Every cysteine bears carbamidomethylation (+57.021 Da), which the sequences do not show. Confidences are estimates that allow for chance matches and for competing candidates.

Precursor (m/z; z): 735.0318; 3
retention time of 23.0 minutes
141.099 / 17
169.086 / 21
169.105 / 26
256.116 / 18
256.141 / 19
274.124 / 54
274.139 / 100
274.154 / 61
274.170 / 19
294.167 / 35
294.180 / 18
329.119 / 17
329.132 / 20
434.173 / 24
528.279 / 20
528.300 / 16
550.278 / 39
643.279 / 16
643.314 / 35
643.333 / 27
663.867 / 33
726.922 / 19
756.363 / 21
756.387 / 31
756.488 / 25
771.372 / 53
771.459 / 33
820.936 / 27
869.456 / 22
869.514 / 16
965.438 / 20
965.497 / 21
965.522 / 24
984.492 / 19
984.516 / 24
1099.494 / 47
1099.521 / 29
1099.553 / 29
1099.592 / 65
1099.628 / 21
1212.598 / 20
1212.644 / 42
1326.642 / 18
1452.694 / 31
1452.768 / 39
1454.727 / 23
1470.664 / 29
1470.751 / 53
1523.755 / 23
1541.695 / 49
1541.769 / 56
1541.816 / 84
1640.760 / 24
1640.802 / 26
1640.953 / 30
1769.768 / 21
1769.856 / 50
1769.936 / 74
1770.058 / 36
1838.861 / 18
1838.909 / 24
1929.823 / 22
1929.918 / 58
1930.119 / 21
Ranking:
#1 RHPHDIIDDINSGAVECPAS [near certain, 99%]
Modified residues: only the fixed ones
Explained intensity: 39%
Peptide ends: one end was not made by the enzyme
Stretches of unproven order: R1-H2, P3-H4, S12-G13, P18-S20
Peak identities: 274.139: y3; 434.173: y4; 294.167: b2; 528.279: b4; 643.314: b5; 756.387: b6; 869.456: b7; 984.492: b8; 1099.521: b9; 550.278: b9++; 1212.598: b10; 1326.642: b11; 1470.751: b13; 1541.769: b14; 771.372: b14++; 1640.802: b15; 820.936: b15++; 1769.856: b16; 1929.918: b17; 965.438: b17++; 1452.694: b13-H2O; 1523.755: b14-H2O; 329.132: internal-CPA

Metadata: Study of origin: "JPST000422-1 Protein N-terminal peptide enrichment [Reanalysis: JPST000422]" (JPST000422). Recorded for this sample: run type: fraction series; organism: Homo sapiens; strain: HEK293T; material: cells; extract: TrypN digest, SCX salt gradient fractionation; fraction: SCX fraction 38. Digestion of the proteins employed trypsin. For these measurements the instrument was Orbitrap Fusion Lumos.